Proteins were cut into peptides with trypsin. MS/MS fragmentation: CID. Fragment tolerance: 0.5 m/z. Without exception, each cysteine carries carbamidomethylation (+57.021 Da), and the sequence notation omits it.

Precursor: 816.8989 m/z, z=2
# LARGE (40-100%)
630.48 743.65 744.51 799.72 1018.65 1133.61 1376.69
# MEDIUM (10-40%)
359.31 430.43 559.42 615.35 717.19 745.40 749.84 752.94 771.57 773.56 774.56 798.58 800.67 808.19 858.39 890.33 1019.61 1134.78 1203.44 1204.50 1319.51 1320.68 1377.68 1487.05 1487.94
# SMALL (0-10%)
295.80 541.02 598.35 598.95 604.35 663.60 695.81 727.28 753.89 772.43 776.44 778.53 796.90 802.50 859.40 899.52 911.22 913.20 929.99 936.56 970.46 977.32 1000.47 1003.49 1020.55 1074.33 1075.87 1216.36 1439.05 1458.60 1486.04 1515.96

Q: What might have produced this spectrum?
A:
* KQGWDCDLAEAALR: 99%

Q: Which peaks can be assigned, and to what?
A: y3 (359.31) | y4 (430.43) | y5 (559.42) | b5-NH3 (598.35) | b5 (615.35) | y6 (630.48) | y7 (743.65) | y7 M+1 (744.51) | y13++ (752.94) | p-H2O++ (808.19) | y8 (858.39) | y8 M+1 (859.40) | b7 (890.33) | y9-H2O (1000.47) | b8 (1003.49) | y9 (1018.65) | y9 M+1 (1019.61) | b9 (1074.33) | y10 (1133.61) | y10 M+1 (1134.78) | b10 (1203.44) | b10 M+1 (1204.50) | y11 (1319.51) | y11 M+1 (1320.68) | y12 (1376.69) | y12 M+1 (1377.68) | b13 (1458.60)

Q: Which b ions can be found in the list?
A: b5, b7, b8, b9, b10 and b13.